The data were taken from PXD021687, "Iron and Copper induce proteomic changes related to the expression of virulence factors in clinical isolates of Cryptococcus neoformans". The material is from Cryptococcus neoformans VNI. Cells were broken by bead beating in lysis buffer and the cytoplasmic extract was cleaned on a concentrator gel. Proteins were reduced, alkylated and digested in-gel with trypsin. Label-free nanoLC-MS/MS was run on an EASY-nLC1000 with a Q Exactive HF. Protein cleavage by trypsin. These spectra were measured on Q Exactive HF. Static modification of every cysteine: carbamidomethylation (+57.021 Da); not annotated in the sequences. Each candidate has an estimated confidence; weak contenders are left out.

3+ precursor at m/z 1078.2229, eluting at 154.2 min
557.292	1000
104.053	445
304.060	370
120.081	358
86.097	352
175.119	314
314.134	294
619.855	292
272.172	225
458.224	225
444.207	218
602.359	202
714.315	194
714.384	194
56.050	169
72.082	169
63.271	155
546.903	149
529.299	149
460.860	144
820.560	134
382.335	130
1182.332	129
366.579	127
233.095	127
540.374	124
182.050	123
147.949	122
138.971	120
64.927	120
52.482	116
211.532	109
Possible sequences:
1. ITGADVPTPYAESLETMAFPDTPLITNVIR | 0.60
Precursor neutral mass: 3231.647 Da
Interpreted peaks: b6 (557.292), immonium M (104.053), immonium F (120.081), immonium L/I (86.097), y1 (175.119), int PDT (314.134), y11^2 (619.855), b5 (458.224), y5 (602.359), immonium V (72.082), a6 (529.299), int TM (233.095)